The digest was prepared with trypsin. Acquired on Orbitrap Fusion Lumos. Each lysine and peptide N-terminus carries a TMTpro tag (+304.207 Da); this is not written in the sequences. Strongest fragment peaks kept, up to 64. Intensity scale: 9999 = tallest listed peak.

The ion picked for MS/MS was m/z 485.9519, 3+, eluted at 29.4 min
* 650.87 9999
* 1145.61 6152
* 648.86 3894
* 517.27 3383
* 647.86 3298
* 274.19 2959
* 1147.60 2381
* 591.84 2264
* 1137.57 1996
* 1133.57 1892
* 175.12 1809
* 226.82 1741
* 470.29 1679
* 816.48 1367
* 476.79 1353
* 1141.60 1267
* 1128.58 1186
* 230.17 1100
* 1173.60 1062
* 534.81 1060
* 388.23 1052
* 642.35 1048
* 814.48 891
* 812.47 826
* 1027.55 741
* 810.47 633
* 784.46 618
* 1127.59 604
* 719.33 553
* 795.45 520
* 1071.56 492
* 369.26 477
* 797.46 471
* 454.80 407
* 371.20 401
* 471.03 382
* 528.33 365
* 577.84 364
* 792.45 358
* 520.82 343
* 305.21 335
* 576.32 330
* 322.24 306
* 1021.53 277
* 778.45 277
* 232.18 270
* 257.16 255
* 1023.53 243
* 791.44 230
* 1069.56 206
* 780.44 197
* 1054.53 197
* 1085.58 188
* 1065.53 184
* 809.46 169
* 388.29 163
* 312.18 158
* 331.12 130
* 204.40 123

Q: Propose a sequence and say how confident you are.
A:
1. KSDQ(deam)NVR - secure, 99%

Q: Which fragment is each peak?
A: {"y1": 175.12, "y2": 274.19, "y3": 388.23, "y4": 517.27, "y6": 719.33, "b1²⁺": 369.26, "b3²⁺": 470.29, "b4²⁺": 534.81, "b5²⁺": 591.84, "y2-NH3": 257.16, "y3-NH3": 371.20, "intact tag": 305.21}

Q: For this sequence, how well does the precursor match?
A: Since the calculated m/z is 485.9519, the error works out to 0.0 ppm.